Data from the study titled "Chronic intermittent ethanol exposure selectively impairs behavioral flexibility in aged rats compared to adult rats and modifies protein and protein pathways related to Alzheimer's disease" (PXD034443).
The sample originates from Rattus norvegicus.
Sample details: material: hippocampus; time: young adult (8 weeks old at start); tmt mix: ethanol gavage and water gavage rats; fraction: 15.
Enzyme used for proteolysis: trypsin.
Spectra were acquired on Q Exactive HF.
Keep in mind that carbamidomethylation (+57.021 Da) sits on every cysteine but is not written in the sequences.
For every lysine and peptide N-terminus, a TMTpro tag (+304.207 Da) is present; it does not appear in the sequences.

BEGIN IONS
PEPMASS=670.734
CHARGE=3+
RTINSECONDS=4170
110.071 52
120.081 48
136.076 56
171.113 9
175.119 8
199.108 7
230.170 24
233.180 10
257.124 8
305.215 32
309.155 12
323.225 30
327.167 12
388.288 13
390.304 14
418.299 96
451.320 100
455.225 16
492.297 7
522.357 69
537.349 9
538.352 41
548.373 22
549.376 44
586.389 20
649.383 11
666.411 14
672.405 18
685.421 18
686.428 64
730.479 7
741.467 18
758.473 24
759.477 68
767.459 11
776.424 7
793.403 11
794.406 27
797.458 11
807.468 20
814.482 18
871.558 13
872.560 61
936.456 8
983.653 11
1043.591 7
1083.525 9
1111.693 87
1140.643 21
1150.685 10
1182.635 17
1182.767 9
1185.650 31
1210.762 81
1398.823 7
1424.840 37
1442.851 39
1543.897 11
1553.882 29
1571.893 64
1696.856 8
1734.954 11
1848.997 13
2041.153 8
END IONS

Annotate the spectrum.
y1 +K = 451.320 | y2 +A = 522.357 | y3 +Y = 685.421 | b1 +L = 418.299 | b3 +PA = 586.389 | b5 +TA = 758.473 | b6 +L = 871.558 | a1 = 390.304 | a5 = 730.479 | internal-PTQ-H2O = 309.155 | internal-PTQ = 327.167 | internal-PTQQ = 455.225 | Imm-Y = 136.076 | intact tag = 305.215

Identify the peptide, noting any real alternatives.
LPATALPTQQYAK
Chance of being right: 99%

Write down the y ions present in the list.
y1, y2 and y3.